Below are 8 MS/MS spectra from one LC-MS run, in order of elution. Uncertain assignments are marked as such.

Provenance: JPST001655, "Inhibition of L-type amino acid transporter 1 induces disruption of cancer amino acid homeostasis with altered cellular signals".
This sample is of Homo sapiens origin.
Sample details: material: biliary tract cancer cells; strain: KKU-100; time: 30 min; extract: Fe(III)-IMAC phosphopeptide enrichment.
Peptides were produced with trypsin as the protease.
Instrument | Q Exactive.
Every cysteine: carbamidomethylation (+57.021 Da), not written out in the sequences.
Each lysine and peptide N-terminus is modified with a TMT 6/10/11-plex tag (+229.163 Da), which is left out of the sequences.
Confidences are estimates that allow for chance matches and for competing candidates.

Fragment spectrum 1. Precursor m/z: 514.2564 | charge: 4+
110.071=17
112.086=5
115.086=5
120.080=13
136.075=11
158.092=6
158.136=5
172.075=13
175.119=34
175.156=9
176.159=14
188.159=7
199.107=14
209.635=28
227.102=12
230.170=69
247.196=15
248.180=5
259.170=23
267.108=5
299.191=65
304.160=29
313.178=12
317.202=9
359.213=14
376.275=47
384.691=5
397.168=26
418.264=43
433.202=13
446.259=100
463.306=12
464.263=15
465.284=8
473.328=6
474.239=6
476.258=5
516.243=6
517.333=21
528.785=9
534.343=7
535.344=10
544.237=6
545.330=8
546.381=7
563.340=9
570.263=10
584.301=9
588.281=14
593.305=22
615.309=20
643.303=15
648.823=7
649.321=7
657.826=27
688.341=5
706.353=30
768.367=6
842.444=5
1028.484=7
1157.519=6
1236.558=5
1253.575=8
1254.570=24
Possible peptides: {"S[Phospho]FVPEEEKHEER": "very high"}
Marked peaks:
110.071=17 "immonium H"
112.086=5 "immonium R-17"
115.086=5 "?"
120.080=13 "immonium F"
136.075=11 "?"
158.092=6 "y1-17"
158.136=5 "?"
172.075=13 "?"
175.119=34 "y1"
175.156=9 "?"
176.159=14 "?"
188.159=7 "?"
199.107=14 "int. PE-28"
209.635=28 "?"
227.102=12 "int. PE"
230.170=69 "cleaved tag"
247.196=15 "?"
248.180=5 "?"
259.170=23 "?"
267.108=5 "int. HE"
299.191=65 "?"
304.160=29 "y2"
313.178=12 "?"
317.202=9 "?"
359.213=14 "?"
376.275=47 "?"
384.691=5 "?"
397.168=26 "b1"
418.264=43 "?"
433.202=13 "y3"
446.259=100 "b2-98"
463.306=12 "?"
464.263=15 "y5^2"
465.284=8 "?"
473.328=6 "?"
474.239=6 "?"
476.258=5 "?"
516.243=6 "a2"
517.333=21 "?"
528.785=9 "y6^2"
534.343=7 "?"
535.344=10 "?"
544.237=6 "b2"
545.330=8 "b3-98"
546.381=7 "?"
563.340=9 "?"
570.263=10 "y4"
584.301=9 "y7-18^2"
588.281=14 "?"
593.305=22 "y7^2"
615.309=20 "a3"
643.303=15 "b3"
648.823=7 "y8-18^2"
649.321=7 "y8-18^2 isotope"
657.826=27 "y8^2"
688.341=5 "?"
706.353=30 "y9^2"
768.367=6 "?"
842.444=5 "int. PEEEK"
1028.484=7 "?"
1157.519=6 "?"
1236.558=5 "?"
1253.575=8 "?"
1254.570=24 "?"

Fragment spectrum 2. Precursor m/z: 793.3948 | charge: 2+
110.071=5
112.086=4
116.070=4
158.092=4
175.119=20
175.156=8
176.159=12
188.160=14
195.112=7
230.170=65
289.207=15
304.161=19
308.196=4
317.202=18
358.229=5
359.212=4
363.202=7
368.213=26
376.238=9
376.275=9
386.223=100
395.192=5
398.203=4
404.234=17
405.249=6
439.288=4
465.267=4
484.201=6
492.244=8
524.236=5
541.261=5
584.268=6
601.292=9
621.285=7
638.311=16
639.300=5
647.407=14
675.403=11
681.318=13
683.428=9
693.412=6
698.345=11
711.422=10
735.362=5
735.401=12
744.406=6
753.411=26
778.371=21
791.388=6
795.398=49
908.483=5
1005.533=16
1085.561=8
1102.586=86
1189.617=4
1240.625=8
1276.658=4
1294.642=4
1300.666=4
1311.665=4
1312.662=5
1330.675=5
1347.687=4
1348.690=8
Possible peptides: {"SS[Phospho]PPLPPPAEER": "high"}
Marked peaks:
110.071=5 "?"
112.086=4 "immonium R-17"
116.070=4 "?"
158.092=4 "y1-17"
175.119=20 "y1"
175.156=8 "?"
176.159=12 "?"
188.160=14 "?"
195.112=7 "int. PP"
230.170=65 "cleaved tag"
289.207=15 "a1"
304.161=19 "y2"
308.196=4 "int. PPL"
317.202=18 "b1"
358.229=5 "?"
359.212=4 "?"
363.202=7 "int. PPPA"
368.213=26 "?"
376.238=9 "?"
376.275=9 "?"
386.223=100 "b2-98"
395.192=5 "int. PPAE"
398.203=4 "y7^2"
404.234=17 "?"
405.249=6 "int. PPLP"
439.288=4 "?"
465.267=4 "?"
484.201=6 "b2"
492.244=8 "int. PPPAE"
524.236=5 "int. PPAEE"
541.261=5 "?"
584.268=6 "y5-17"
601.292=9 "y5"
621.285=7 "int. PPPAEE"
638.311=16 "?"
639.300=5 "?"
647.407=14 "?"
675.403=11 "?"
681.318=13 "y6-17"
683.428=9 "?"
693.412=6 "b5-98"
698.345=11 "y6"
711.422=10 "?"
735.362=5 "?"
735.401=12 "?"
744.406=6 "p-98^2"
753.411=26 "?"
778.371=21 "y7-17"
791.388=6 "b5"
795.398=49 "y7"
908.483=5 "y8"
1005.533=16 "y9"
1085.561=8 "y10-17"
1102.586=86 "y10"
1189.617=4 "?"
1240.625=8 "?"
1276.658=4 "?"
1294.642=4 "?"
1300.666=4 "?"
1311.665=4 "?"
1312.662=5 "?"
1330.675=5 "?"
1347.687=4 "?"
1348.690=8 "?"

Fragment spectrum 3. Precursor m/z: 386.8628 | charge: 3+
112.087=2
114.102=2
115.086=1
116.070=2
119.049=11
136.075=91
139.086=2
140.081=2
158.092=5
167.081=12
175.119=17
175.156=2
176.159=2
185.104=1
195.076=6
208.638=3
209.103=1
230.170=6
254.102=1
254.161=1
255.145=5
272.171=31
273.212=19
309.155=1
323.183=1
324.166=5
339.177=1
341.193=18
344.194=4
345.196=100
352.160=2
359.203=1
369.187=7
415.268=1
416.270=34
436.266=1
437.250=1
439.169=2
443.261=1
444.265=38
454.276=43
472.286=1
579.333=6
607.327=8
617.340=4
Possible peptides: {"DVYLS[Phospho]PR": "very high"}
Marked peaks:
112.087=2 "immonium R-17"
114.102=2 "?"
115.086=1 "?"
116.070=2 "?"
119.049=11 "?"
136.075=91 "immonium Y"
139.086=2 "?"
140.081=2 "?"
158.092=5 "y1-17"
167.081=12 "?"
175.119=17 "y1"
175.156=2 "?"
176.159=2 "?"
185.104=1 "?"
195.076=6 "?"
208.638=3 "?"
209.103=1 "?"
230.170=6 "cleaved tag"
254.102=1 "?"
254.161=1 "y2-18"
255.145=5 "y2-17"
272.171=31 "y2"
273.212=19 "?"
309.155=1 "?"
323.183=1 "?"
324.166=5 "?"
339.177=1 "?"
341.193=18 "y3-98"
344.194=4 "?"
345.196=100 "b1"
352.160=2 "?"
359.203=1 "?"
369.187=7 "?"
415.268=1 "?"
416.270=34 "a2"
436.266=1 "?"
437.250=1 "?"
439.169=2 "y3"
443.261=1 "?"
444.265=38 "b2"
454.276=43 "y4-98"
472.286=1 "?"
579.333=6 "a3"
607.327=8 "b3"
617.340=4 "y5-98"

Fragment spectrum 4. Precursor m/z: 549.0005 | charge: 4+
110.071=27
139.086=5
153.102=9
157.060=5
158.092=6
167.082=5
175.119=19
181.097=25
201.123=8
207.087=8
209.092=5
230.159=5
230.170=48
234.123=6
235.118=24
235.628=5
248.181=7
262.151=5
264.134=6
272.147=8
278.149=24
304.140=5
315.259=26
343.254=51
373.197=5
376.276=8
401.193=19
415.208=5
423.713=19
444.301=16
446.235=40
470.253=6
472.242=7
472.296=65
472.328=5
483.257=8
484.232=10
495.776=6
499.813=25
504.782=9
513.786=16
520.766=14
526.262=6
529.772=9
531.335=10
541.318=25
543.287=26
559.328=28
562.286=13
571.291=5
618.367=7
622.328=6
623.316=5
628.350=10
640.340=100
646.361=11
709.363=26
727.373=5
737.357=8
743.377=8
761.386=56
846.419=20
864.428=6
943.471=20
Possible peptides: {"LESSDLT[Phospho]PPHS[Phospho]PPPSSR": "very high"}
Marked peaks:
110.071=27 "immonium H"
139.086=5 "?"
153.102=9 "?"
157.060=5 "?"
158.092=6 "y1-17"
167.082=5 "?"
175.119=19 "y1"
181.097=25 "?"
201.123=8 "?"
207.087=8 "?"
209.092=5 "?"
230.159=5 "?"
230.170=48 "cleaved tag"
234.123=6 "?"
235.118=24 "int. PH"
235.628=5 "?"
248.181=7 "?"
262.151=5 "y2"
264.134=6 "?"
272.147=8 "y5^2"
278.149=24 "?"
304.140=5 "?"
315.259=26 "a1"
343.254=51 "b1"
373.197=5 "?"
376.276=8 "?"
401.193=19 "?"
415.208=5 "?"
423.713=19 "y8-98^2"
444.301=16 "a2"
446.235=40 "y4"
470.253=6 "?"
472.242=7 "y9-98^2"
472.296=65 "b2"
472.328=5 "?"
483.257=8 "?"
484.232=10 "?"
495.776=6 "?"
499.813=25 "?"
504.782=9 "?"
513.786=16 "?"
520.766=14 "y10-98^2"
526.262=6 "y5-17"
529.772=9 "?"
531.335=10 "a3"
541.318=25 "b3-18"
543.287=26 "y5"
559.328=28 "b3"
562.286=13 "?"
571.291=5 "?"
618.367=7 "a4"
622.328=6 "y6-18"
623.316=5 "y6-17"
628.350=10 "b4-18"
640.340=100 "y6"
646.361=11 "b4"
709.363=26 "y7-98"
727.373=5 "?"
737.357=8 "?"
743.377=8 "b5-18"
761.386=56 "b5"
846.419=20 "y8-98"
864.428=6 "?"
943.471=20 "y9-98"

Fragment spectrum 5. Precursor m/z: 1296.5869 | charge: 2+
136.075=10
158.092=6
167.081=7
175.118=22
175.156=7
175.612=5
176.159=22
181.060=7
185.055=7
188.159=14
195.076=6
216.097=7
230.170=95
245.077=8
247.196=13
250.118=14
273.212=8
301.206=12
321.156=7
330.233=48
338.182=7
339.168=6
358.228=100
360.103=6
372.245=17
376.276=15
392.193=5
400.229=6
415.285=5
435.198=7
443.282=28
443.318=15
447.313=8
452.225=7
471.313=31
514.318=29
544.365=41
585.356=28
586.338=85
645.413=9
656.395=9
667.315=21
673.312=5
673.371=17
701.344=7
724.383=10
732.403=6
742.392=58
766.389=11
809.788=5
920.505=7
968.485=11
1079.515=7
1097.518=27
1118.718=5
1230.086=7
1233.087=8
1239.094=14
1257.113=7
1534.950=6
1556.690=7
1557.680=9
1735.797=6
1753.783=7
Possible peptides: {"QIDSS[Phospho]PVGGETDETTVSQNYR": "very high"}
Marked peaks:
136.075=10 "immonium Y"
158.092=6 "y1-17"
167.081=7 "?"
175.118=22 "y1"
175.156=7 "?"
175.612=5 "?"
176.159=22 "?"
181.060=7 "?"
185.055=7 "?"
188.159=14 "?"
195.076=6 "?"
216.097=7 "int. SQ"
230.170=95 "cleaved tag"
245.077=8 "int. DE"
247.196=13 "?"
250.118=14 "?"
273.212=8 "?"
301.206=12 "?"
321.156=7 "y2-17"
330.233=48 "a1"
338.182=7 "y2"
339.168=6 "?"
358.228=100 "b1"
360.103=6 "?"
372.245=17 "?"
376.276=15 "?"
392.193=5 "?"
400.229=6 "?"
415.285=5 "?"
435.198=7 "y3-17"
443.282=28 "?"
443.318=15 "a2"
447.313=8 "?"
452.225=7 "y3"
471.313=31 "b2"
514.318=29 "?"
544.365=41 "?"
585.356=28 "?"
586.338=85 "b3"
645.413=9 "?"
656.395=9 "?"
667.315=21 "y5"
673.312=5 "?"
673.371=17 "b4"
701.344=7 "?"
724.383=10 "?"
732.403=6 "?"
742.392=58 "b5-98"
766.389=11 "y6"
809.788=5 "?"
920.505=7 "?"
968.485=11 "y8"
1079.515=7 "y9-18"
1097.518=27 "y9"
1118.718=5 "?"
1230.086=7 "?"
1233.087=8 "?"
1239.094=14 "?"
1257.113=7 "?"
1534.950=6 "?"
1556.690=7 "y14"
1557.680=9 "?"
1735.797=6 "y16-17"
1753.783=7 "?"

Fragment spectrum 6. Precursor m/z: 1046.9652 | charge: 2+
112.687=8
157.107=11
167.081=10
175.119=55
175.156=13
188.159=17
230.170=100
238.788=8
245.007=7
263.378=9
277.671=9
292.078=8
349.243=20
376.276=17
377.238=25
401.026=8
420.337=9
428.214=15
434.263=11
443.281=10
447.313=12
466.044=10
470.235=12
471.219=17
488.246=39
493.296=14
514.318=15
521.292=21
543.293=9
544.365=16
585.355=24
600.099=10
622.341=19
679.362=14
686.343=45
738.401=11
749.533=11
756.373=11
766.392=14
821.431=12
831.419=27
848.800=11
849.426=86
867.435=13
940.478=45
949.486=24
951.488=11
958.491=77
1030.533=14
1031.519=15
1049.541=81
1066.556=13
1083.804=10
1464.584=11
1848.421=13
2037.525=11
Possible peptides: {"FGSTGST[Phospho]PPVS[Phospho]PTPSER": "high"}
Marked peaks:
112.687=8 "?"
157.107=11 "y1-18"
167.081=10 "?"
175.119=55 "y1"
175.156=13 "?"
188.159=17 "?"
230.170=100 "cleaved tag"
238.788=8 "?"
245.007=7 "?"
263.378=9 "?"
277.671=9 "?"
292.078=8 "?"
349.243=20 "a1"
376.276=17 "?"
377.238=25 "b1"
401.026=8 "?"
420.337=9 "?"
428.214=15 "?"
434.263=11 "b2"
443.281=10 "?"
447.313=12 "?"
466.044=10 "?"
470.235=12 "y4-18"
471.219=17 "y4-17"
488.246=39 "y4"
493.296=14 "a3"
514.318=15 "?"
521.292=21 "b3"
543.293=9 "?"
544.365=16 "?"
585.355=24 "?"
600.099=10 "?"
622.341=19 "b4"
679.362=14 "b5"
686.343=45 "y6"
738.401=11 "a6"
749.533=11 "?"
756.373=11 "?"
766.392=14 "b6"
821.431=12 "?"
831.419=27 "?"
848.800=11 "?"
849.426=86 "b7-98"
867.435=13 "?"
940.478=45 "?"
949.486=24 "?"
951.488=11 "y9-98"
958.491=77 "?"
1030.533=14 "?"
1031.519=15 "?"
1049.541=81 "?"
1066.556=13 "?"
1083.804=10 "?"
1464.584=11 "?"
1848.421=13 "?"
2037.525=11 "?"

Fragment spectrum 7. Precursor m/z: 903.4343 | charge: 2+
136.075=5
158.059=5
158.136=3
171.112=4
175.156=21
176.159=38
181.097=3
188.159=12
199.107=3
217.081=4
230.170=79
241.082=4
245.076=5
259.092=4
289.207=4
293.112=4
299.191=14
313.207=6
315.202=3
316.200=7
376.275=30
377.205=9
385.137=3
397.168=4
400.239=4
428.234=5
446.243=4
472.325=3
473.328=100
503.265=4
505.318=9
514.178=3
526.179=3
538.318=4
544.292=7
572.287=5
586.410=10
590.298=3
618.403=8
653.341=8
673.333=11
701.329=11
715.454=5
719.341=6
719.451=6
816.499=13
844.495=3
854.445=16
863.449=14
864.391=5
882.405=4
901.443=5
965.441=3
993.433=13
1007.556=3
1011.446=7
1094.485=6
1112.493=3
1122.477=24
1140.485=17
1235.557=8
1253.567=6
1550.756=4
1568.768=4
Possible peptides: {"SEGS[Phospho]EYEEIPK": "high", "S[Phospho]EGSEYEEIPK": "very low"}
Localization is not certain.
Marked peaks (top candidate):
136.075=5 "immonium Y"
158.059=5 "?"
158.136=3 "?"
171.112=4 "?"
175.156=21 "?"
176.159=38 "?"
181.097=3 "?"
188.159=12 "?"
199.107=3 "?"
217.081=4 "?"
230.170=79 "cleaved tag"
241.082=4 "?"
245.076=5 "?"
259.092=4 "?"
289.207=4 "a1"
293.112=4 "?"
299.191=14 "?"
313.207=6 "?"
315.202=3 "?"
316.200=7 "?"
376.275=30 "y1"
377.205=9 "?"
385.137=3 "?"
397.168=4 "?"
400.239=4 "?"
428.234=5 "b2-18"
446.243=4 "b2"
472.325=3 "?"
473.328=100 "y2"
503.265=4 "b3"
505.318=9 "?"
514.178=3 "?"
526.179=3 "?"
538.318=4 "?"
544.292=7 "?"
572.287=5 "b4-98"
586.410=10 "y3"
590.298=3 "?"
618.403=8 "?"
653.341=8 "?"
673.333=11 "?"
701.329=11 "b5-98"
715.454=5 "y4"
719.341=6 "?"
719.451=6 "?"
816.499=13 "?"
844.495=3 "y5"
854.445=16 "p-98^2"
863.449=14 "?"
864.391=5 "b6-98"
882.405=4 "?"
901.443=5 "?"
965.441=3 "?"
993.433=13 "b7-98"
1007.556=3 "y6"
1011.446=7 "?"
1094.485=6 "?"
1112.493=3 "?"
1122.477=24 "b8-98"
1140.485=17 "?"
1235.557=8 "b9-98"
1253.567=6 "?"
1550.756=4 "?"
1568.768=4 "?"

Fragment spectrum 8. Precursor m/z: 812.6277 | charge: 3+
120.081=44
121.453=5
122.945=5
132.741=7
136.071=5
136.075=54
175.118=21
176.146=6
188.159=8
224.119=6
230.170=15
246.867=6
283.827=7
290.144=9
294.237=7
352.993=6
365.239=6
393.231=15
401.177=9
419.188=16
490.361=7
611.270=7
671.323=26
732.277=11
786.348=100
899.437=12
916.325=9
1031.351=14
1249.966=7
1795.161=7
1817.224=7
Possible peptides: {"YYDDIYFDS[Phospho]DS[Phospho]EDEDR": "moderate", "YYDDIY[Phospho]FDSDS[Phospho]EDEDR": "very low"}
Localization is not certain.
Marked peaks (top candidate):
120.081=44 "immonium F"
121.453=5 "?"
122.945=5 "?"
132.741=7 "?"
136.071=5 "?"
136.075=54 "immonium Y"
175.118=21 "y1"
176.146=6 "?"
188.159=8 "?"
224.119=6 "?"
230.170=15 "cleaved tag"
246.867=6 "?"
283.827=7 "?"
290.144=9 "y2"
294.237=7 "?"
352.993=6 "?"
365.239=6 "a1"
393.231=15 "b1"
401.177=9 "y3-18"
419.188=16 "y3"
490.361=7 "?"
611.270=7 "?"
671.323=26 "b3"
732.277=11 "y6-98"
786.348=100 "b4"
899.437=12 "b5"
916.325=9 "?"
1031.351=14 "?"
1249.966=7 "?"
1795.161=7 "?"
1817.224=7 "?"